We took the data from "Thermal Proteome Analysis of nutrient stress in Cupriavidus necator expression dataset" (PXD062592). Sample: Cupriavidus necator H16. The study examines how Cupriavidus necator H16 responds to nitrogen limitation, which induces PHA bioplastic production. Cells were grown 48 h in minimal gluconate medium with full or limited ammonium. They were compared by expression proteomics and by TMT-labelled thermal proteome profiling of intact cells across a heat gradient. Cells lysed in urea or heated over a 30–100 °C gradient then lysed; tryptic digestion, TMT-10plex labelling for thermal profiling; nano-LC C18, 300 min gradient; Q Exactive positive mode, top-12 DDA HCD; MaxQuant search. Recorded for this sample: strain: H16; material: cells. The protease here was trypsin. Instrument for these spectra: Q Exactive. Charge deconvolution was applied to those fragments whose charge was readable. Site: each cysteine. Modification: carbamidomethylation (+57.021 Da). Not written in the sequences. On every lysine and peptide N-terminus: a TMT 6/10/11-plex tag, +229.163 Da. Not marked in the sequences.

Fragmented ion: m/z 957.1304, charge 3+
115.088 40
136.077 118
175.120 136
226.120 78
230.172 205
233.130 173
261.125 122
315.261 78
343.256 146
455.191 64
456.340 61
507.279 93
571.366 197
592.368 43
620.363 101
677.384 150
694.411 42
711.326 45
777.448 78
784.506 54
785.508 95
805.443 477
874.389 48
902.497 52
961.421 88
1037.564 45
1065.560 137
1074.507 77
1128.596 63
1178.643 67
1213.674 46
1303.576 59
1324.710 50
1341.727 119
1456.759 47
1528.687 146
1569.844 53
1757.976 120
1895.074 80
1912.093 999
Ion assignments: b5+ (805.443) | cleaved tag (230.172) | b4+ (677.384) | y13+ (1528.687) | b7+ (1065.560) | y1+ (175.120) | imm. Y (136.077) | b3+ (620.363) | b2+ (507.279) | y8+ (961.421) | a5+ (777.448) | y9+ (1074.507) | b8+ (1178.643) | internal PQND (455.191) | y11+ (1303.576) | b6+ (902.497) | y7+ (874.389) | y6+ (711.326) | a7+ (1037.564) | a3+ (592.368)
Ranking:
- YNIGQPYIYPQNDLSYSGNFMR [confident]
Formula: C128[13C]4H190N31[15N]O38S; Theoretical neutral mass: 2868.3744 Da; Share of listed intensity explained: 46%; Protein's organism: Cupriavidus necator; Neutral mass: 2868.369 Da; Order not fixed by the main ion series: Y1-N2, P10-Q11, N12-D13, S17-M21